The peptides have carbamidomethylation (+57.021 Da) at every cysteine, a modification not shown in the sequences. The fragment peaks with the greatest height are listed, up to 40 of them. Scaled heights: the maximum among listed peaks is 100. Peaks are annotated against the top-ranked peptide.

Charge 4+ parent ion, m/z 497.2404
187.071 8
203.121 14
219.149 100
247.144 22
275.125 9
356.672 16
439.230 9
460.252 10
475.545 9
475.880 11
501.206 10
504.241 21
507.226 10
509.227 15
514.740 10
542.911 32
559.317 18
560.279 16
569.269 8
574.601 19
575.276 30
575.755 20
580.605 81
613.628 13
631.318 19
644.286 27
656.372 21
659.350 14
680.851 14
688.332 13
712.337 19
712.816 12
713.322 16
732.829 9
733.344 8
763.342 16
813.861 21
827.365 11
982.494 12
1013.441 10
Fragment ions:
504.241: y(5)
575.276: y(6)
712.337: y(7)
356.672: y(7)++
827.365: y(8)
1013.441: y(9)
507.226: y(9)++
575.755: y(10)++
644.286: y(11)++
712.816: y(12)++
475.545: y(12)+++
763.342: y(13)++
509.227: y(13)+++
813.861: y(14)++
542.911: y(14)+++
580.605: y(15)+++
613.628: y(16)+++
247.144: b(2)
219.149: a(2)
275.125: int. HH
475.880: y(12)+++ isotope
713.322: y(12)++ isotope
Peptide candidates:
  FVLTTHHHWDHAGGNEK (confidence 99%)
PTMs: none | Formula: C89H124N28O25 | Monoisotopic mass: 1984.9292 Da | Precursor error: +1.6 ppm | Intensity explained: 69% | Backbone bonds with an ion: 12 of 16 | Observed mass: 1984.932 Da | Order not fixed by the main ion series: G13-K17

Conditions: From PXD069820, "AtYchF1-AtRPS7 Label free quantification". The specimen is from Arabidopsis thaliana. Experimental condition: material: whole seedlings; time: 11 days old. Proteolytic enzyme: trypsin. The peptide ions were fragmented by HCD; the mass spectrometer was Orbitrap Fusion Lumos.